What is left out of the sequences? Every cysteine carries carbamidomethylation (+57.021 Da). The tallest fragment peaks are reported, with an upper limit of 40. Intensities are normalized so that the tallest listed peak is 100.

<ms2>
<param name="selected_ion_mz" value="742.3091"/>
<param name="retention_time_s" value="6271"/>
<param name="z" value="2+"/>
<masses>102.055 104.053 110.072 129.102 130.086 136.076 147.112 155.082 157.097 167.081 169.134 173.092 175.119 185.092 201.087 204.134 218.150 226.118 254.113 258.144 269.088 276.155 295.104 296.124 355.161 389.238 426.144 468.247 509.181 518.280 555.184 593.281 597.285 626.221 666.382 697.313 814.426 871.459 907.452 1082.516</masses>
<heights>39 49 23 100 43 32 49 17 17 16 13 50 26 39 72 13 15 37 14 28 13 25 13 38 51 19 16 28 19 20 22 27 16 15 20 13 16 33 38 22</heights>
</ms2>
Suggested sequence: AEMS[Phospho]NGAPQELEK (confidence 99%)
Calculated mass: 1482.6062 Da | Precursor error: -1.7 ppm | Share of listed intensity explained: 58% | Protein: Zinc finger protein Aiolos (IKZF3, Q9UKT9) | Taxon: Homo sapiens | Observed mass: 1482.604 Da | Order taken from the database: A1-E2, M3-G6, A7-Q9
Identified fragments:
- Imm-E, 102.055
- Imm-M, 104.053
- y(1)-H2O, 129.102
- y(1)-NH3, 130.086
- y(1), 147.112
- a(2), 173.092
- b(2), 201.087
- int(GAP), 226.118
- y(2)-H2O, 258.144
- y(2), 276.155
- int(PQE), 355.161
- y(3), 389.238
- int(PQEL), 468.247
- y(4), 518.280
- y(11)-H3PO4++, 593.281
- int(PQELE), 597.285
- y(7), 814.426

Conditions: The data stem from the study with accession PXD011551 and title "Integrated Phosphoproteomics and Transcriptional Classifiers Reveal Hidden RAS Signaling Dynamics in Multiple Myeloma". Source organism: Homo sapiens. Experimental condition: health: multiple myeloma; strain: AMO-1; extract: phosphopeptide enrichment (Fe3+-IMAC). enzyme=trypsin. Instrument: Q Exactive Plus; fragmentation: HCD.